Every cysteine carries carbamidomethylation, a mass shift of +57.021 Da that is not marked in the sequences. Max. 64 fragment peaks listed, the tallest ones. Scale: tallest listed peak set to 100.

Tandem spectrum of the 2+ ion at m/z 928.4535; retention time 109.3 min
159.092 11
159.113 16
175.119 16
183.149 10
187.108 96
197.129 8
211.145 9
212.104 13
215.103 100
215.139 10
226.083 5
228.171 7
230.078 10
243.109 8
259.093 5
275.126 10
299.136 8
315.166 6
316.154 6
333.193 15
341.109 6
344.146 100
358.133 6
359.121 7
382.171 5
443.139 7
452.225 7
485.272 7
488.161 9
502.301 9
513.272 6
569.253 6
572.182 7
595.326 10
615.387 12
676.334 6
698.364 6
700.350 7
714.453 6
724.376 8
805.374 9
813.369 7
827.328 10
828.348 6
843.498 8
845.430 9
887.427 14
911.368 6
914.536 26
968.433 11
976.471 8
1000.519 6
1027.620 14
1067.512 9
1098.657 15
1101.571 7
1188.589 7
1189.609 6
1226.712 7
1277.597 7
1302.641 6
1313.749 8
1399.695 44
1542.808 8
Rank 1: DVEIPNSTLYEYVWK
Reliability: 0.90
Theoretical neutral mass: 1854.9040 Da
Mass error: -6.2 ppm
Explained intensity: 59%
Protein match: Luciferin 4-monooxygenase (101747041, A0A8R1WI92)
Organism: Bombyx mori
Neutral mass: 1854.892 Da
Order taken from the database: D1-V2, Y12-V13, W14-K15
What each peak is:
mz,ion
215.10,b2
344.15,b3
187.11,a2
1399.70,y11
333.19,y2
887.43,y6
212.10,PN internal
159.09,Imm-W
183.15,IP-CO internal
595.33,y4
215.14,TL internal
211.15,IP internal
724.38,y5
299.14,PNS internal
197.13,TL-H2O internal
1188.59,y9
1101.57,y8
700.35,y11^2+
1302.64,y10
1000.52,y7
316.15,a3
513.27,PNSTL internal
676.33,PNSTLY internal

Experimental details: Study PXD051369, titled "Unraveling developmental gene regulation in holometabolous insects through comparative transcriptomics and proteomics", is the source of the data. Sampled organism(s): Bombyx mori. Recorded for this sample: material: whole animal; time: egg, freshly laid (white); stage: egg. Digested with trypsin. MS instrument: Orbitrap Exploris 480 | fragmentation: HCD.